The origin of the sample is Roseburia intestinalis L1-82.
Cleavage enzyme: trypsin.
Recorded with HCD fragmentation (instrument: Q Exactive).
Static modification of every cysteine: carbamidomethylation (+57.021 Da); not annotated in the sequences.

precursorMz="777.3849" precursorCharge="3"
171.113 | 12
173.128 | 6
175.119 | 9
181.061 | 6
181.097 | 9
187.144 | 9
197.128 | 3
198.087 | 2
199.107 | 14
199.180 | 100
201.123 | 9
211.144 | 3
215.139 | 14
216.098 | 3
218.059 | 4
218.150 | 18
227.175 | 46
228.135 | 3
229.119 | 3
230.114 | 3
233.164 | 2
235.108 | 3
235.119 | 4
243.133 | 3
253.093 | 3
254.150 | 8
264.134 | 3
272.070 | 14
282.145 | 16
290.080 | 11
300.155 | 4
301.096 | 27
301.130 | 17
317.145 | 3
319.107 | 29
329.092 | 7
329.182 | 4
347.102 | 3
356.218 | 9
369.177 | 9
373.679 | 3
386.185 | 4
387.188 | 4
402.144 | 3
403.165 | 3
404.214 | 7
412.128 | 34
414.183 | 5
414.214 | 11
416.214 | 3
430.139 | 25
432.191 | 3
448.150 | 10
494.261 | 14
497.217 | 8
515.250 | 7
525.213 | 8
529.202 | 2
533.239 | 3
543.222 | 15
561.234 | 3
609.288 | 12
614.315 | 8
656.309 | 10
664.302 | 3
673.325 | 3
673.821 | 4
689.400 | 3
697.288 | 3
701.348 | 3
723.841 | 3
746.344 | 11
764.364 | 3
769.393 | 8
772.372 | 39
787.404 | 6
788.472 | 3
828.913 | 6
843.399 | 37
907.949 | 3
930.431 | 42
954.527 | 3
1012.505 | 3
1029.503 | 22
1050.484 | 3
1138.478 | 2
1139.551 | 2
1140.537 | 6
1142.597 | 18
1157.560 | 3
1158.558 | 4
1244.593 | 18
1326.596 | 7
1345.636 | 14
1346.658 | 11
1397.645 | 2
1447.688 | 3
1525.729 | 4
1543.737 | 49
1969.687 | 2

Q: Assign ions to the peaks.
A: 171.113 (internal PT-28), 181.097 (internal PT-18), 187.144 (internal TI-28), 197.128 (internal TI-18), 198.087 (internal SQ-18), 199.107 (internal PT), 199.180 (a2), 201.123 (y2-17), 211.144 (internal IP), 215.139 (internal TI), 216.098 (internal SQ), 218.059 (internal CG), 218.150 (y2), 227.175 (b2), 228.135 (internal QV), 235.119 (internal PH), 243.133 (internal IE), 253.093 (internal HD), 272.070 (internal EC-18), 282.145 (internal PTT-18), 290.080 (internal EC), 300.155 (internal PTT), 301.096 (internal CGT-18), 317.145 (internal TSQ), 319.107 (internal CGT), 329.092 (internal ECG-18), 329.182 (y3-18), 347.102 (internal ECG), 356.218 (b3), 373.679 (y6^2+), 387.188 (internal PTTS), 403.165 (internal IEC), 416.214 (internal TSQV), 432.191 (internal CGTI), 448.150 (internal ECGT), 494.261 (y4), 497.217 (internal PHDF), 515.250 (y9^2+), 529.202 (internal HDFE), 609.288 (y5), 614.315 (internal PTTSQV), 656.309 (b6-18), 673.325 (y12^2+), 673.821 (y12^2+ iso1), 723.841 (y13^2+), 746.344 (y6), 769.393 (b7-18), 772.372 (y14^2+), 787.404 (b7), 828.913 (y15^2+), 843.399 (y7), 907.949 (y17^2+), 930.431 (y8), 1029.503 (y9), 1139.551 (y10-18), 1140.537 (y10-17), 1157.560 (y10), 1158.558 (y10 iso1), 1244.593 (y11), 1345.636 (y12), 1525.729 (y14-18), 1543.737 (y14)

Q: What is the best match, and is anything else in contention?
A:
#1 LIECGTIPTTSQVSPHDFEAK [0.99]

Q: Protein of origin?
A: EDD domain protein, DegV family (ROSINTL182_06269, C7G8P3), residues 64 to 84 (shared; other genes: 1).